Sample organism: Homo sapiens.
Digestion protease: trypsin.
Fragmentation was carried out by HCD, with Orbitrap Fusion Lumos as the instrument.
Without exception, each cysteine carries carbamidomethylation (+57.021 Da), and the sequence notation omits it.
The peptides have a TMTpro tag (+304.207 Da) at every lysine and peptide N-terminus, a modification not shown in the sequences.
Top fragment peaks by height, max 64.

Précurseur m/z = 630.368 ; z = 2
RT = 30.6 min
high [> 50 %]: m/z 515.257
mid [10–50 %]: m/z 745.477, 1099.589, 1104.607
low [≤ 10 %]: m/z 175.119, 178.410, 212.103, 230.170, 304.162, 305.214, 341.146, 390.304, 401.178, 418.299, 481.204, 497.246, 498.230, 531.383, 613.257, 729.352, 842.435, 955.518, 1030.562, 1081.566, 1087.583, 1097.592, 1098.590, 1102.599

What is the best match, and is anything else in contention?
LLVDPNER
Conf.: 99%

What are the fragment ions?
y1 at 175.119, internal-PN at 212.103, y2 at 304.162, whole tag at 305.214, internal-PNE at 341.146, a1 at 390.304, y3-NH3 at 401.178, b1 at 418.299, y4-H2O at 497.246, y4-NH3 at 498.230, y4 at 515.257, b2 at 531.383, y5-NH3 at 613.257, y6 at 729.352, b4 at 745.477, y7 at 842.435

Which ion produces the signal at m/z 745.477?
For m/z 745.477, the assignment is b4: the first 4 residues (LLVD), charge 1+.

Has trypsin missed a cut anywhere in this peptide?
None.